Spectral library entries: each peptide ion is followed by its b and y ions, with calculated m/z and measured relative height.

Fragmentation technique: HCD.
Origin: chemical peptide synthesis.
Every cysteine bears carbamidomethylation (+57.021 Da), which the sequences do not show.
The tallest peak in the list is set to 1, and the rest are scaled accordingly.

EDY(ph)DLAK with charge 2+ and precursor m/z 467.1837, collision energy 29
147.113[0.71] <y1>
218.150[1.00] <y2>
245.077[0.02] <b2>
331.234[0.39] <y3>
402.662[0.08] <y6 2+>
446.261[0.28] <y4>
603.133[0.03] <b4>
689.291[0.49] <y5>
804.318[0.31] <y6>

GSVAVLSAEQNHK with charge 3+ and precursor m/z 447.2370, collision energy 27
145.061[0.14] <b2>
147.113[0.11] <y1>
244.129[0.09] <b3>
284.172[0.04] <y2>
315.166[0.08] <b4>
363.680[0.14] <y6 2+>
398.215[0.09] <y3>
407.196[0.34] <y7 2+>
463.738[0.75] <y8 2+>
513.272[0.34] <y9 2+>
526.273[0.09] <y4>
548.791[0.64] <y10 2+>
598.325[0.14] <y11 2+>
655.316[0.21] <y5>
726.353[0.32] <y6>
813.385[1.00] <y7>
926.469[0.43] <y8>

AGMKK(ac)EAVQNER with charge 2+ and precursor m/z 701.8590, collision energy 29
175.119[0.20] <y1>
388.201[0.06] <b4>
418.204[0.10] <y3>
546.263[0.26] <y4>
558.307[0.34] <b5>
572.309[0.48] <y9 2+>
637.830[0.30] <y10 2+>
645.331[0.22] <y5>
666.340[0.27] <y11 2+>
687.349[0.17] <b6>
716.369[0.49] <y6>
758.387[0.05] <b7>
845.411[1.00] <y7>
857.455[0.12] <b8>
1015.517[0.96] <y8>
1143.612[0.16] <y9>
1274.652[0.11] <y10>

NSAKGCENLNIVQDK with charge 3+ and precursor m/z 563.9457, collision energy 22
147.113[0.04] <y1>
202.082[0.19] <b2>
262.140[0.11] <y2>
273.119[0.04] <b3>
301.679[0.04] <y5 2+>
358.701[0.09] <y6 2+>
374.158[0.07] <b7 2+>
390.198[0.19] <y3>
415.243[0.10] <y7 2+>
431.180[0.44] <b8 2+>
487.722[0.34] <b9 2+>
489.267[0.71] <y4>
544.743[0.31] <b10 2+>
601.285[0.29] <b11 2+>
602.351[0.47] <y5>
618.266[0.01] <b6>
650.819[0.04] <b12 2+>
709.359[0.09] <y12 2+>
716.394[1.00] <y6>
744.877[0.40] <y13 2+>
747.309[0.09] <b7>
788.393[0.14] <y14 2+>
829.478[0.14] <y7>
861.352[0.31] <b8>
943.521[0.04] <y8>
974.436[0.09] <b9>
1088.479[0.07] <b10>

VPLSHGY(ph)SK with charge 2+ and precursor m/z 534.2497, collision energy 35
147.113[0.06] <y1>
197.128[0.18] <b2>
234.145[0.07] <y2>
310.213[0.03] <b3>
336.131[0.12] <y5 2+>
379.647[0.21] <y6 2+>
397.245[0.02] <b4>
436.189[0.14] <y7 2+>
477.174[0.06] <y3>
484.716[1.00] <y8 2+>
534.196[0.36] <y4>
671.255[0.33] <y5>
758.287[0.63] <y6>
871.371[0.29] <y7>
968.424[0.16] <y8>

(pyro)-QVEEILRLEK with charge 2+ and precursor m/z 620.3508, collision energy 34
147.113[0.54] <y1>
211.108[0.39] <b2>
276.155[0.15] <y2>
340.150[0.57] <b3>
386.258[0.14] <y6 2+>
389.239[0.15] <y3>
426.235[0.04] <b7 2+>
450.779[0.21] <y7 2+>
469.193[0.53] <b4>
515.301[0.25] <y8 2+>
545.341[0.52] <y4>
564.835[0.02] <y9 2+>
582.277[0.11] <b5>
658.425[1.00] <y5>
695.361[0.01] <b6>
771.509[0.59] <y6>
851.462[0.27] <b7>
900.551[0.34] <y7>
964.546[0.14] <b8>
1029.594[0.12] <y8>
1093.589[0.34] <b9>

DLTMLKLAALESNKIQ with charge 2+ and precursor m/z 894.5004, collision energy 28
147.076[0.14] <y1>
229.118[0.10] <b2>
260.160[0.16] <y2>
330.166[0.35] <b3>
388.255[0.13] <y3>
461.206[0.24] <b4>
502.298[0.06] <y4>
574.291[0.25] <b5>
589.330[0.16] <y5>
600.339[0.02] <b11 2+>
607.859[0.07] <y11 2+>
664.401[0.05] <y12 2+>
702.385[0.05] <b6>
718.373[0.15] <y6>
729.921[0.06] <y13 2+>
764.924[0.08] <b14 2+>
780.445[0.08] <y14 2+>
815.470[0.31] <b7>
821.466[1.00] <b15 2+>
831.457[0.16] <y7>
836.987[0.08] <y15 2+>
886.507[0.39] <b8>
902.494[0.23] <y8>
957.544[0.17] <b9>
973.531[0.25] <y9>
1070.628[0.17] <b10>
1086.615[0.25] <y10>
1199.670[0.14] <b11>
1214.710[0.15] <y11>
1286.702[0.04] <b12>
1327.794[0.05] <y12>
1400.745[0.04] <b13>
1528.840[0.01] <b14>

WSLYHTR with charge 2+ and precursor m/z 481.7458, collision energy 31
175.119[0.22] <y1>
274.119[0.17] <b2>
276.167[0.25] <y2>
288.648[0.07] <y4 2+>
345.190[0.10] <y5 2+>
387.203[0.03] <b3>
388.706[0.14] <y6 2+>
413.226[0.39] <y3>
576.289[0.63] <y4>
689.373[0.65] <y5>
776.405[1.00] <y6>

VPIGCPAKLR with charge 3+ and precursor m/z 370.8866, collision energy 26
175.119[0.09] <y1>
197.128[0.07] <b2>
288.203[0.09] <y2>
292.698[0.23] <y5 2+>
372.713[0.16] <y6 2+>
401.224[0.73] <y7 2+>
416.298[0.16] <y3>
457.766[1.00] <y8 2+>
487.335[0.07] <y4>
506.292[0.75] <y9 2+>
584.388[0.84] <y5>
744.419[0.09] <y6>
801.440[0.64] <y7>
914.524[0.11] <y8>